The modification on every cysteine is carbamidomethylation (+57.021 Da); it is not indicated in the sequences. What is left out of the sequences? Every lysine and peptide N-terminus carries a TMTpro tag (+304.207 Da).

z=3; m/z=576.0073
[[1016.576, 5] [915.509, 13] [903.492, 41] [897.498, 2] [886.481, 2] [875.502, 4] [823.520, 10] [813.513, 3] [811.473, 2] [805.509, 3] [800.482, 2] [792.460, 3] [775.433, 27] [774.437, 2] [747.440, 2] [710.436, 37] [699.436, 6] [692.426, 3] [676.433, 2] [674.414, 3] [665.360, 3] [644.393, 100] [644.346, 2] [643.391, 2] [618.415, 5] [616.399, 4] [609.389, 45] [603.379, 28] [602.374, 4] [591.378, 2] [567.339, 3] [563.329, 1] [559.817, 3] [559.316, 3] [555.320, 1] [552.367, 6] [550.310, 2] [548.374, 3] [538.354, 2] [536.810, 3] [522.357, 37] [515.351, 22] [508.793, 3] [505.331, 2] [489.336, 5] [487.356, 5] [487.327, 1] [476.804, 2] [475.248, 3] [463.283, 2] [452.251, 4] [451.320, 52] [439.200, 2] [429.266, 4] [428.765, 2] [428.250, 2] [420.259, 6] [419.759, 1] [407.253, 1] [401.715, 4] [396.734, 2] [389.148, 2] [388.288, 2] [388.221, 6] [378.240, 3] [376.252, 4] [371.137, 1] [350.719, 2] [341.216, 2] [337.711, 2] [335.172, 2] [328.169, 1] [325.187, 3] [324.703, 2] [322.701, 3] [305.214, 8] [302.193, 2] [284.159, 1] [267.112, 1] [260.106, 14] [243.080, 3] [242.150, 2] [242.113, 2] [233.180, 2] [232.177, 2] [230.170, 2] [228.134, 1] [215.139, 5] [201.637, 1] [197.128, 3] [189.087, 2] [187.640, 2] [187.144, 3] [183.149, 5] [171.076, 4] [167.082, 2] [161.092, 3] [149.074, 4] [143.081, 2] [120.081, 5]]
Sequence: PIEMQLTSAK, probability 99%
PTMs: only the fixed ones
Intensity explained: 67%
Bonds covered: 8 of 9
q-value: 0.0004
Protein: Armadillo repeat-containing protein 8 (Armc8, Q9DBR3)
Protein positions: 249-258
Precursor neutral mass: 1725.000 Da
Stretches of unproven order: P1-I2
Fragment ions: 161.09 = int TS-CO; 171.08 = int TS-H2O; 187.14 = int LT-CO; 189.09 = int TS; 197.13 = int LT-H2O; 215.14 = int LT; 242.15 = int QL; 260.11 = int MQ; 305.21 = whole tag; 371.14 = int EMQ-H2O; 389.15 = int EMQ; 451.32 = y1; 487.36 = a2; 505.33 = y2-NH3; 515.35 = b2; 522.36 = y2; 591.38 = y3-H2O; 609.39 = y3; 616.40 = a3; 644.39 = b3; 692.43 = y4-H2O; 710.44 = y4; 747.44 = a4; 775.43 = b4; 805.51 = y5-H2O; 823.52 = y5; 875.50 = a5; 903.49 = b5; 1016.58 = b6

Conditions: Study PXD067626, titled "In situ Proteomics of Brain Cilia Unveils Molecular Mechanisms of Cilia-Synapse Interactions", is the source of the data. The sample comes from Mus musculus. Experimental condition: extract: streptavidin-enriched biotinylated proteins; fraction: fraction 8. enzyme=trypsin. Fragmentation technique: HCD.